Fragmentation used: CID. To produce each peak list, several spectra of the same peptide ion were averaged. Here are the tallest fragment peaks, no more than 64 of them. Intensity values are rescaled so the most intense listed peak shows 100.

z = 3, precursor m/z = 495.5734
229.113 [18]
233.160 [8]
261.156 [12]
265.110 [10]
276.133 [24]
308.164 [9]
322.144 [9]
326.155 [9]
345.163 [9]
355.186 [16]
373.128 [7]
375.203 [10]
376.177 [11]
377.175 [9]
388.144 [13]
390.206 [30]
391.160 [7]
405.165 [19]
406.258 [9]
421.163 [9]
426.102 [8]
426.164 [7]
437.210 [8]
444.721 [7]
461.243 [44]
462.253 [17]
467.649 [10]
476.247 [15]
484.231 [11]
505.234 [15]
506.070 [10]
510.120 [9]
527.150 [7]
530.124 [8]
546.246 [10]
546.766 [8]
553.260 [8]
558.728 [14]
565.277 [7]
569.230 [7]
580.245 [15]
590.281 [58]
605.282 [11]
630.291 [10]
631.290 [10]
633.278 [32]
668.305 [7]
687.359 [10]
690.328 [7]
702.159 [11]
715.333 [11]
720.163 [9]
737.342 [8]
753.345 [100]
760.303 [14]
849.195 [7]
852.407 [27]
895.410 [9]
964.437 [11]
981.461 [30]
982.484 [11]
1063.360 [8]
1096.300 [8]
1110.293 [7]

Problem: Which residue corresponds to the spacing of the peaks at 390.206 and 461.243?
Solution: Peak-to-peak difference 71.037; matches alanine (A), residue mass 71.037.

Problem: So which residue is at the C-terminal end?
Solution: Lysine (K)

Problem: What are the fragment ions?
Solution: b2 (229.113) | internal IF-CO (233.160) | internal IF (261.156) | internal FQ (276.133) | b3 (376.177) | y6++ (377.175) | y3 (390.206) | internal FQE (405.165) | internal YEAG (421.163) | y4 (461.243) | y4 M+1 (462.253) | y9-H2O++ (546.246) | y5 (590.281) | a5 (605.282) | b5 (633.278) | y6 (753.345) | y7 (852.407) | b7 (895.410) | y8-NH3 (964.437) | y8 (981.461)

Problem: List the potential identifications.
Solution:
- DIFQEVYEAGWK - confident

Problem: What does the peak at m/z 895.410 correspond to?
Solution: Ion: b7. m/z: 895.410. Corresponds to the first 7 residues (DIFQEVY), charge 1+.

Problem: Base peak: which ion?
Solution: The ion y6 gives the peak at m/z 753.345; it corresponds to the last 6 residues (YEAGWK), charge 1+.

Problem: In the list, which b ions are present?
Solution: b2, b3, b5 and b7.

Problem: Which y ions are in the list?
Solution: y3, y4, y5, y6, y7 and y8.